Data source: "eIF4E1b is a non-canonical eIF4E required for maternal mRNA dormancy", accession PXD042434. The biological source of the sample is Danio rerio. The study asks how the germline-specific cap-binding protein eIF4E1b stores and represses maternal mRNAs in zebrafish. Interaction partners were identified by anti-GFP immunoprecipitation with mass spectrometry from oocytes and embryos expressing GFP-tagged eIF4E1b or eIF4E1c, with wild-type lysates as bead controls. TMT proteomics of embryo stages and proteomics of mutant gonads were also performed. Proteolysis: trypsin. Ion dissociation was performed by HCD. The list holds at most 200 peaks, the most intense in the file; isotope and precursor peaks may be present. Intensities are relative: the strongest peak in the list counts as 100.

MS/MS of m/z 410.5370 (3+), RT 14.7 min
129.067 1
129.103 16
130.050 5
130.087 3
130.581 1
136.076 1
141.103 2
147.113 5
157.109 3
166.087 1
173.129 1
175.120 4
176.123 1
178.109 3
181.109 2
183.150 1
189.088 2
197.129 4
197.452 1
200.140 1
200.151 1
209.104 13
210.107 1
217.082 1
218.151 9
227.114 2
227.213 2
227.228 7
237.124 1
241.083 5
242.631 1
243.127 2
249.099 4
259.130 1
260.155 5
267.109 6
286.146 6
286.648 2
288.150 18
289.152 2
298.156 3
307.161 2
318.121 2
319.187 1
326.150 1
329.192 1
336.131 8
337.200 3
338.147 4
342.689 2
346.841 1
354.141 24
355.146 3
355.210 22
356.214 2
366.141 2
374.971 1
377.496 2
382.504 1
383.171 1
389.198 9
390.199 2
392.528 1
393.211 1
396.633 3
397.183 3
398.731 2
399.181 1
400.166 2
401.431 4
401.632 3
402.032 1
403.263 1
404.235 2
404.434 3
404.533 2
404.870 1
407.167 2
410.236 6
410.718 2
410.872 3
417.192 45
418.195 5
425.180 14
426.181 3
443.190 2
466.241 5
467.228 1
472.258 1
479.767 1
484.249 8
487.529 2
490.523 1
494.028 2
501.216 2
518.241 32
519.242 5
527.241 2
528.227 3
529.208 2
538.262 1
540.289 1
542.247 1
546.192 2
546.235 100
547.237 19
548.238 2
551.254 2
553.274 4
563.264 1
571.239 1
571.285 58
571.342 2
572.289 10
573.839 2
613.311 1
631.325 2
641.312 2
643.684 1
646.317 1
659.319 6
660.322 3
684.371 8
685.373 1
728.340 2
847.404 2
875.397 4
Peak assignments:
y1 147.113
y2 218.151
y3 355.210
y3++ 178.109
y4 484.249
y4++ 242.631
y5 571.285
y5++ 286.146
y6 684.371
y6++ 342.689
b2 288.150
b3 417.192
b4 546.235
b5 659.319
b7 875.397
b9++ 542.247
y1-H2O 129.103
y1-NH3 130.087
y2-H2O 200.140
y3-H2O 337.200
y4-H2O 466.241
y4-NH3 467.228
y5-H2O 553.274
b3-H2O 399.181
b3-NH3 400.166
b4-H2O 528.227
b4-NH3 529.208
b5-H2O 641.312
b6-H2O 728.340
a2 260.155
a3 389.198
a4 518.241
a5 631.325
a7 847.404
parent-H2O+++ 404.533
internal HA-CO 181.109
internal SE-CO 189.088
internal HA 209.104
internal SE 217.082
internal EH-H2O 249.099
internal EH 267.109
internal SEH-H2O 336.131
internal EHA 338.147
internal SEH 354.141
internal SEHA 425.180
internal HA 13C 210.107
y5++ 13C 286.648
b2 13C 289.152
internal SEH 13C 355.146
y3 13C 356.214
a3 13C 390.199
parent-H2O+++ 13C 404.870
b3 13C 418.195
internal SEHA 13C 426.181
a4 13C 519.242
b4 13C 547.237
b4 13C2 548.238
y5 13C 572.289
b5 13C 660.322
y6 13C 685.373
Possible sequences:
1) RMEEISEHAK, 99%
Elemental formula: C50H84N16O18S | Error: +1.7 ppm | Source protein: Eukaryotic translation initiation factor 5 (eif5, Q7ZWA9) | Protein positions: 208-217 | Protein's organism: Danio rerio | Observed mass: 1228.589 Da | Order not fixed by the main ion series: R1-M2